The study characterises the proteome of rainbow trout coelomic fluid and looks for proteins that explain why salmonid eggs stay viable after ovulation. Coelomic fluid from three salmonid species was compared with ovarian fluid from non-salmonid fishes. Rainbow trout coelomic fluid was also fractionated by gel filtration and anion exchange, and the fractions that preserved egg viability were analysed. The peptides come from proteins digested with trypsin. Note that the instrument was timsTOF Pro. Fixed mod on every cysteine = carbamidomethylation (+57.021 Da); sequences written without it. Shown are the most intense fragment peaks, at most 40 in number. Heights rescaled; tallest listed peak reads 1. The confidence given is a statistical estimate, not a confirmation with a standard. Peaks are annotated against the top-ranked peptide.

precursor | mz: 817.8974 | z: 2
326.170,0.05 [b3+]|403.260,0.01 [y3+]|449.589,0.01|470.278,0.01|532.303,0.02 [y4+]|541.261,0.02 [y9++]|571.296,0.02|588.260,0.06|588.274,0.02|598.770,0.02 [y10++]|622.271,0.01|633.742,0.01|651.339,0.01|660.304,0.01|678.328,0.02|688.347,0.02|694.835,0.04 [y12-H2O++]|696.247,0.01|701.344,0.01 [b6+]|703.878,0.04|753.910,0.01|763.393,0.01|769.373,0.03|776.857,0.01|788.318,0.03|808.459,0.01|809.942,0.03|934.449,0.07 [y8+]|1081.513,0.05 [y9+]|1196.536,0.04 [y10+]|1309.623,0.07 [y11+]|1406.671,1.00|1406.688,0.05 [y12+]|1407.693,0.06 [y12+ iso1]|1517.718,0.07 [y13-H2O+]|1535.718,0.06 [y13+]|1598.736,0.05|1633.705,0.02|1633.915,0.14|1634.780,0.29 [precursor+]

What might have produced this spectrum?
1) VEPLDFDGTEEQKK, confident, 99%

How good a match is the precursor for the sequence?
The expected m/z is 817.8990, making the error -2.0 ppm.

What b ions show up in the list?
b3 and b6.

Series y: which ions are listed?
y3, y4, y8, y9, y10, y11, y12 and y13.